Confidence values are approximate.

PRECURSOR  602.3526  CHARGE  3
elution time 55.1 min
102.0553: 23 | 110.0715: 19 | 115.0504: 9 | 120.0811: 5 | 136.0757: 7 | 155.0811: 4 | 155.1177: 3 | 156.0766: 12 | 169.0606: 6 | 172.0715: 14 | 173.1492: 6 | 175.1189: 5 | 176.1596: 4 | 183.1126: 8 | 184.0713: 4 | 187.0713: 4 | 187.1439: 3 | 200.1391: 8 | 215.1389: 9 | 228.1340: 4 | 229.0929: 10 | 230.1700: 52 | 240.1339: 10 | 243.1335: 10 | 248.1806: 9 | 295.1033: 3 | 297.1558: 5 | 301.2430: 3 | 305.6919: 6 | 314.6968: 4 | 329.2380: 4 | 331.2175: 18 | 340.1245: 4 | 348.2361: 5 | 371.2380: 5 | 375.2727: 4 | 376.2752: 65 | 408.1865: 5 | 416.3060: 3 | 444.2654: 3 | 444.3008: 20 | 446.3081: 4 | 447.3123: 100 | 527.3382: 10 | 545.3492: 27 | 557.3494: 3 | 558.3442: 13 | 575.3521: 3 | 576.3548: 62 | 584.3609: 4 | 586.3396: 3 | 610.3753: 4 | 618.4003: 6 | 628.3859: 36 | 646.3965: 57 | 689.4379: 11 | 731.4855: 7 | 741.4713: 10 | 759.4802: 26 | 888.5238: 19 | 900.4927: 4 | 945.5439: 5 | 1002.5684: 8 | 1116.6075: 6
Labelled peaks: 376.2752 y1+ +K[+229.1629]; 447.3123 y2+ +A; 576.3548 y3+ +E; 689.4379 y4+ +L; 331.2175 b1+ +[+229.1629]-T; 444.3008 b2+ +L; 545.3492 b3+ +T; 646.3965 b4+ +T; 759.4802 b5+ +L; 888.5238 b6+ +E; 945.5439 b7+ +G; 1002.5684 b8+ +G; 1116.6075 b9+ +N; 558.3442 y3-H2O+; 900.4927 y7-NH3+; 527.3382 b3-H2O+; 628.3859 b4-H2O+; 741.4713 b5-H2O+; 416.3060 a2+; 618.4003 a4+; 731.4855 a5+; 115.0504 int. GG; 169.0606 int. EG-H2O; 172.0715 int. GN; 187.0713 int. EG; 187.1439 int. LT-CO; 200.1391 int. NL-CO; 215.1389 int. LT; 228.1340 int. NL; 229.0929 int. GGN; 243.1335 int. LE; 102.0553 imm(E); 230.1700 tag ion
Candidate: [+229.1629]-TLTTLEGGNLEAK[+229.1629]
Confidence: almost certain, 99%
Not ruled out: n/a
Theoretical neutral mass: 1804.0348 Da
Precursor mass error: +0.7 ppm
Share of listed intensity explained: 80%
Cleavages seen: 12 of 12
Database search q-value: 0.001
Organism: Homo sapiens
Precursor neutral mass: 1804.036 Da
Residues the ladder does not order: none

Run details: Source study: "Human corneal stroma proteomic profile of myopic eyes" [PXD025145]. The sample was taken from Homo sapiens. Experimental condition: run type: fraction series; material: corneal stroma tissue (surgical lenticule); clinical group: myopia; tmt channels: low myopia (3 pools) and high myopia (3 pools); fraction: fraction 8. The enzyme used for digestion was trypsin. Mass spectrometer Q Exactive, fragmentation HCD.